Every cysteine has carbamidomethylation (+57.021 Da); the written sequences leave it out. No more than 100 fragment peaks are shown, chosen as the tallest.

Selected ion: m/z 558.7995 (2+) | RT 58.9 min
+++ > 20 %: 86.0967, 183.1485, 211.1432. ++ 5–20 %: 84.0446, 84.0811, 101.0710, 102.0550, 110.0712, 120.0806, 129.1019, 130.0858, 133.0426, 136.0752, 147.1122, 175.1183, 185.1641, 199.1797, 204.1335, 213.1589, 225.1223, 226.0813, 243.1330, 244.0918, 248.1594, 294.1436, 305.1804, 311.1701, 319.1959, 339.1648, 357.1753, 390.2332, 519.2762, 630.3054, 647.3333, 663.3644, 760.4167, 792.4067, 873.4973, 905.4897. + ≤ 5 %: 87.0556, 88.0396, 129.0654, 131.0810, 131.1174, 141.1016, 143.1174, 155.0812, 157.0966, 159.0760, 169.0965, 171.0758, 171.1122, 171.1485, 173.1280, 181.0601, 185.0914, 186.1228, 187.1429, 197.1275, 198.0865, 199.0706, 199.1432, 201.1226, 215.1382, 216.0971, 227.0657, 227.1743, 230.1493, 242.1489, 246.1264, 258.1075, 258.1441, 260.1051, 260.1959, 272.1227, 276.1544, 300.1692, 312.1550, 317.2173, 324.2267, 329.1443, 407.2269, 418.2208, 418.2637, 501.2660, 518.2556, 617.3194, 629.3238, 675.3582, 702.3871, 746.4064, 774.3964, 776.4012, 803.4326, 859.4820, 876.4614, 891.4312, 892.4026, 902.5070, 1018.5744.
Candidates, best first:
1. ENLLQEAATK (confident, 99%)
Theoretical neutral mass: 1115.5823 Da
Precursor mass error: +2.0 ppm
Share of listed intensity explained: 49%
Cleavages seen: 8 of 9
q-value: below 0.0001
Measured neutral mass: 1115.584 Da
Residues whose order the peaks leave open: E1-N2
Identified fragments:
  147.1122 y1
  248.1594 y2
  319.1959 y3
  390.2332 y4
  519.2762 y5
  647.3333 y6
  760.4167 y7
  873.4973 y8
  244.0918 b2
  357.1753 b3
  129.1019 y1-H2O
  130.0858 y1-NH3
  230.1493 y2-H2O
  501.2660 y5-H2O
  629.3238 y6-H2O
  630.3054 y6-NH3
  226.0813 b2-H2O
  227.0657 b2-NH3
  339.1648 b3-H2O
  102.0550 a1
  216.0971 a2
  272.1227 EAA internal
  329.1443 QEA internal
  84.0446 imm(E-H2O)
  84.0811 imm(K-NH3)
  86.0967 imm(L/I)
  87.0556 imm(N)
  101.0710 imm(Q)

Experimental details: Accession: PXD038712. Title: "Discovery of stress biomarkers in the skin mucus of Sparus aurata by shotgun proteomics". Species sampled: Sparus aurata. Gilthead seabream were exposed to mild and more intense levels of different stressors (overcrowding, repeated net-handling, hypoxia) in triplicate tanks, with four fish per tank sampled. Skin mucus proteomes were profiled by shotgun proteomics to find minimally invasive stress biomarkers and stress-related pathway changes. Sample conditions: material: skin mucus; treatment: hypoxia. The proteins underwent trypsin digestion. Acquired on Q Exactive.